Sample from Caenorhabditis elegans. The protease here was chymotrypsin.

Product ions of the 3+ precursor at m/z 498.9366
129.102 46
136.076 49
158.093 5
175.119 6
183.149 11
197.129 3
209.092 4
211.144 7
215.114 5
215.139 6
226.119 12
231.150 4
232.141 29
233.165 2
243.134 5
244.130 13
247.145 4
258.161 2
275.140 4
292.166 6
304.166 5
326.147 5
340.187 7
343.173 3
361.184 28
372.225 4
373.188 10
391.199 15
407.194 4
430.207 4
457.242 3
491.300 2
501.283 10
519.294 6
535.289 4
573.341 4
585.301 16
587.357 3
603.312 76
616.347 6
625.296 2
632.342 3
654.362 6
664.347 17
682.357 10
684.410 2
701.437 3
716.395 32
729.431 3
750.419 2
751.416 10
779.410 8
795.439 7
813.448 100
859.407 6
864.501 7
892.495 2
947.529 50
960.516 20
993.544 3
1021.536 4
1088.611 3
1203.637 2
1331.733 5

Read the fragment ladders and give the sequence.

With m/z 498.9366 and charge 3+, the precursor has a neutral mass of 1493.788 Da.

y series from the C-terminal end, starting value H2O + H+ (19.018):
y1 175.119: +156.101 = R
y2 232.141: +57.022 = G
y3 361.184: +129.043 = E
y5 603.312: +242.128 = a gap that could be E + L/I, or K + N
y6 716.395: +113.083 = L/I
y7 813.448: +97.053 = P
y8 960.516: +147.068 = F
y9 1088.611: +128.095 = K
y10 1203.637: +115.026 = D
y11 1331.733: +128.096 = K
The whole peptide (MH+) lies 163.06 above the last y ion, matching Y

The b-ion series, read from the N-terminus, with a start of 1.007 (one proton):
b2 292.166: +291.159 = a gap that could be K + Y
b3 407.194: +115.028 = D
b4 535.289: +128.095 = K
b5 682.357: +147.068 = F
b6 779.410: +97.053 = P
b7 892.495: +113.085 = L/I
b8 1021.536: +129.041 = E

Across the two ladders, b 1021.536 to the complement of y 361.184: 113.08 = L/I

Peptide: YKDKFPLEIEGR | calculated mass: 1493.788 Da. Caveat: nothing in these steps tells L from I.

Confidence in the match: confident
What each peak is: Imm-Y = 136.076 | y1-NH3+ = 158.093 | y1+ = 175.119 | internal PL-CO = 183.149 | internal PL = 211.144 | y2-NH3+ = 215.114 | internal LE-CO = 215.139 | y2+ = 232.141 | internal LE = 243.134 | internal KD = 244.130 | b2-NH3+ = 275.140 | b2+ = 292.166 | internal PLE = 340.187 | y3-H2O+ = 343.173 | y3+ = 361.184 | internal KDK = 372.225 | internal DKF = 391.199 | b3+ = 407.194 | y4-NH3+ = 457.242 | internal KDKF = 519.294 | b4+ = 535.289 | y5-H2O+ = 585.301 | y5+ = 603.312 | b10++ = 632.342 | a5+ = 654.362 | b5-H2O+ = 664.347 | b5+ = 682.357 | y6+ = 716.395 | a6+ = 751.416 | b6+ = 779.410 | y7-H2O+ = 795.439 | y7+ = 813.448 | a7+ = 864.501 | b7+ = 892.495 | y8+ = 960.516 | a8+ = 993.544 | b8+ = 1021.536 | y9+ = 1088.611 | y10+ = 1203.637 | y11+ = 1331.733